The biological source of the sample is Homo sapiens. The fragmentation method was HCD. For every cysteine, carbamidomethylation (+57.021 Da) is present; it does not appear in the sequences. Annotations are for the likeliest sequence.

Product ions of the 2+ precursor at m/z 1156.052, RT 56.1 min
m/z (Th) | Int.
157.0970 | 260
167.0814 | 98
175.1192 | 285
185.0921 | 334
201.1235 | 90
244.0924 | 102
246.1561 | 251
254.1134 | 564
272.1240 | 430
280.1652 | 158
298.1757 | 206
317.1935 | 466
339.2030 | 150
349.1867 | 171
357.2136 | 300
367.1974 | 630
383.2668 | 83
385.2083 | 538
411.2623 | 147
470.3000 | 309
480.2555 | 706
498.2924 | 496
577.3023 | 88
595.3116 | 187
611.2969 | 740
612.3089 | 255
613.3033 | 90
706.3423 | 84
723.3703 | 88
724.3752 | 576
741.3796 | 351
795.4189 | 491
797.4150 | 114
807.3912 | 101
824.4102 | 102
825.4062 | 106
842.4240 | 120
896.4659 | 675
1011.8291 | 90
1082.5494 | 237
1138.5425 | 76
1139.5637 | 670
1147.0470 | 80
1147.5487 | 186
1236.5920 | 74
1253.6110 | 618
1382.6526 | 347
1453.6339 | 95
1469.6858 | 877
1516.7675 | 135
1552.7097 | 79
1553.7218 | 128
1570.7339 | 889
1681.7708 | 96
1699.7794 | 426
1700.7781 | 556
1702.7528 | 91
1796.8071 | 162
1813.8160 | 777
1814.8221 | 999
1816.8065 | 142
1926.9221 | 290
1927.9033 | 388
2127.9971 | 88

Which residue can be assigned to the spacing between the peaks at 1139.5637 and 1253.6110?
Peak-to-peak difference 114.0473; matches asparagine (N), residue mass 114.0429.

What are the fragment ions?
157.0970 is a2 | 167.0814 is b2-18 | 175.1192 is y1 | 185.0921 is b2 | 201.1235 is int(SL) | 244.0924 is int(NE) | 246.1561 is y2 | 254.1134 is b3-18 | 272.1240 is b3 | 280.1652 is int(PSL-18) | 298.1757 is int(PSL) | 317.1935 is y3 | 357.2136 is a4 | 367.1974 is b4-18 | 385.2083 is b4 | 411.2623 is int(PSLL) | 470.3000 is a5 | 480.2555 is y4 | 498.2924 is b5 | 595.3116 is b6-17 | 611.2969 is y5 | 723.3703 is b7-18 | 724.3752 is y6 | 741.3796 is b7 | 795.4189 is y7 | 824.4102 is b8-18 | 825.4062 is b8-17 | 842.4240 is b8 | 896.4659 is y8 | 1082.5494 is y9 | 1139.5637 is y10 | 1147.0470 is parent-18^2 | 1147.5487 is parent-17^2 | 1236.5920 is y11-17 | 1253.6110 is y11 | 1382.6526 is y12 | 1469.6858 is y13 | 1552.7097 is y14-18 | 1553.7218 is y14-18 iso1 | 1570.7339 is y14 | 1681.7708 is y15-18 | 1699.7794 is y15 | 1700.7781 is y15 iso1 | 1796.8071 is y16-17 | 1813.8160 is y16 | 1814.8221 is b17-17

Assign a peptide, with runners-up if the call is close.
#1 SPSLLNETSENGWTALMYAAR [0.99]

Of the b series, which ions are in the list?
b2, b3, b4, b5, b7 and b8.